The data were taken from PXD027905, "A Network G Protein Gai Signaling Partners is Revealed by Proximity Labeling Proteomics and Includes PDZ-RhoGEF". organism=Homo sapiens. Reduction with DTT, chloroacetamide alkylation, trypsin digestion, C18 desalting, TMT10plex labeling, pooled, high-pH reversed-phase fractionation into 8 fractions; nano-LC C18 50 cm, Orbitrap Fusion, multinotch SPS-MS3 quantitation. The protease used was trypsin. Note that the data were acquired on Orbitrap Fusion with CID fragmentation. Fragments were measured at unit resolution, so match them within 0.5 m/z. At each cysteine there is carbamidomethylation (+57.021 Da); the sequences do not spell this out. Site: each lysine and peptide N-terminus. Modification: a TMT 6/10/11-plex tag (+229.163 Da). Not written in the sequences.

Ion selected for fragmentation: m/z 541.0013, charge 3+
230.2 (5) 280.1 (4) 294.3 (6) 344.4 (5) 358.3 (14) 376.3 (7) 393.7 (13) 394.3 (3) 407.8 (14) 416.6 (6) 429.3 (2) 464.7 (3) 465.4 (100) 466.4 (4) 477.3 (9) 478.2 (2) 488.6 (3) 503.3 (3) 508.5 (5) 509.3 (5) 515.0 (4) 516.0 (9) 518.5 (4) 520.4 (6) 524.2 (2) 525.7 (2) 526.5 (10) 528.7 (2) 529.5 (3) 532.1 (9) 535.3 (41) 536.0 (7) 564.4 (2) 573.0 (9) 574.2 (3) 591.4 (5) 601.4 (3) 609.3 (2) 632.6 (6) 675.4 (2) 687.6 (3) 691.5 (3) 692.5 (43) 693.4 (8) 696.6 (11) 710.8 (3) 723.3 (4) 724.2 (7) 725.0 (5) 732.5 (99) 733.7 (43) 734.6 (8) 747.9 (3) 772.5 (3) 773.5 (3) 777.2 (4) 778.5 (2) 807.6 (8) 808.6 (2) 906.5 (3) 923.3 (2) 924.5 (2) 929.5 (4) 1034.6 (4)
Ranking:
  KQVDTNTK: 99%
Modified residues: only the fixed ones | Calculated monoisotopic mass: 1619.9815 Da | Precursor error: +0.3 ppm | Matched intensity: 46% | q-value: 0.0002 | Measured neutral mass: 1619.982 Da | Order taken from the database: none
Annotation:
y1: 376.3
y2: 477.3
y3: 591.4
y4: 692.5
y5: 807.6
y6: 906.5
y7: 1034.6
b3 2+: 407.8
b4: 929.5
b4 2+: 465.4
b5 2+: 516.0
b6 2+: 573.0
a2: 687.6
y1-H2O or b2 2+: 358.3
precursor-H2O 3+: 535.3
y2 M+1: 478.2
y4 M+1: 693.4
y5 M+1: 808.6